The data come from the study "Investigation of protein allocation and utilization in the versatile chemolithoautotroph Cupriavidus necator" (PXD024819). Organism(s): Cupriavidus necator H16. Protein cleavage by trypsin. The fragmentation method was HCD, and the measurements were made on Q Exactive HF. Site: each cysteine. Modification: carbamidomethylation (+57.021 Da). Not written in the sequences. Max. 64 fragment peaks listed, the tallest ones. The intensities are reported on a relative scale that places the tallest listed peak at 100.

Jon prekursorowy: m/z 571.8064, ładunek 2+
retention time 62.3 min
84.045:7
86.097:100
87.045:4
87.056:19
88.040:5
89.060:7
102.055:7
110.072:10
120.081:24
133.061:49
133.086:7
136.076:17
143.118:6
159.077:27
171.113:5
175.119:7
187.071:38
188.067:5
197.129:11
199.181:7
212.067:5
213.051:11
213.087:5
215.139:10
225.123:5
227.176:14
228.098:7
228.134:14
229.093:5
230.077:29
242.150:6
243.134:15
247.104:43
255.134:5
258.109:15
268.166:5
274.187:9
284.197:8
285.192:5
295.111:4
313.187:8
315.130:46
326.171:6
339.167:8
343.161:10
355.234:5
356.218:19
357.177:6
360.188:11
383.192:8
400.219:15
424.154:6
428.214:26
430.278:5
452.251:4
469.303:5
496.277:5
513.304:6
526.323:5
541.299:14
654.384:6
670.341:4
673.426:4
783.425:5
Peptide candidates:
  DAAGILLEINN, 99%
Modified residues: none
Calculated mass: 1141.5979 Da
Matched intensity: 76%
Bonds covered: 9 of 10
Neutral mass: 1141.598 Da
Cleavage: one end was not made by the enzyme
Order not shown by the fragments: D1-A2
Explained peaks:
  133.061 y1
  247.104 y2
  360.188 y3
  187.071 b2
  258.109 b3
  315.130 b4
  428.214 b5
  541.299 b6
  654.384 b7
  783.425 b8
  229.093 y2-H2O
  230.077 y2-NH3
  343.161 y3-NH3
  88.040 a1
  159.077 a2
  400.219 a5
  513.304 a6
  143.118 internal-GI-CO
  171.113 internal-GI
  199.181 internal-IL-CO
  215.139 internal-LE-CO
  225.123 internal-LE-H2O
  227.176 internal-IL
  228.134 internal-IN
  242.150 internal-AGI
  243.134 internal-LE
  284.197 internal-GIL
  313.187 internal-AAGI
  339.167 internal-EIN-H2O
  355.234 internal-AGIL
  356.218 internal-LLE
  357.177 internal-EIN
  469.303 internal-ILLE
  84.045 imm. E-H2O
  86.097 imm. L/I
  87.056 imm. N
  102.055 imm. E